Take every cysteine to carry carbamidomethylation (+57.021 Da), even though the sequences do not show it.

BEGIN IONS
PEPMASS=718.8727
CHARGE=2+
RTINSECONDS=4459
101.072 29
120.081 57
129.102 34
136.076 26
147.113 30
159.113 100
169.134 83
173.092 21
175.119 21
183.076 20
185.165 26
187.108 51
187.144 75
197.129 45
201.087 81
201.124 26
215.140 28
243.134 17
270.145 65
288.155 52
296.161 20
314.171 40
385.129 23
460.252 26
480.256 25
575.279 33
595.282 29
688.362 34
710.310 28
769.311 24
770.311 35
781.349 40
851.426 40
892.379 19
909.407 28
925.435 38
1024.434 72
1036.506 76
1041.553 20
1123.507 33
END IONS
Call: SVTLGQYLDQGQK, 99%
Theoretical neutral mass: 1435.7307 Da; Precursor error: +0.1 ppm; Explained intensity: 38%; Bond coverage: 8 of 12; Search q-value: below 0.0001; Order not fixed by the main ion series: S1-V2, G5-Q6, Q10-Q12
Ion assignments:
- immonium Q, 101.072
- y1-H2O, 129.102
- immonium Y, 136.076
- y1, 147.113
- a2, 159.113
- b2, 187.108
- b3-H2O, 270.145
- b3, 288.155
- y4, 460.252
- y5, 575.279
- y6, 688.362
- y7, 851.426
- y9, 1036.506
Likely also present: EALVDQADDFTGR/2 at m/z 718.84, with y1 175.119, b2 201.087, b3 314.171, y4 480.256, y5 595.282, y6 710.310, y7 781.349, y8 909.407, y9 1024.434, y10 1123.507

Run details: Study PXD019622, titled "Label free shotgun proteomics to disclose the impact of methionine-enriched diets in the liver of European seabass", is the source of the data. Sample: Dicentrarchus labrax. Sample details: material: liver; time: 85 days of feeding. The protein sample was treated with trypsin for digestion. Spectrometer: Q Exactive.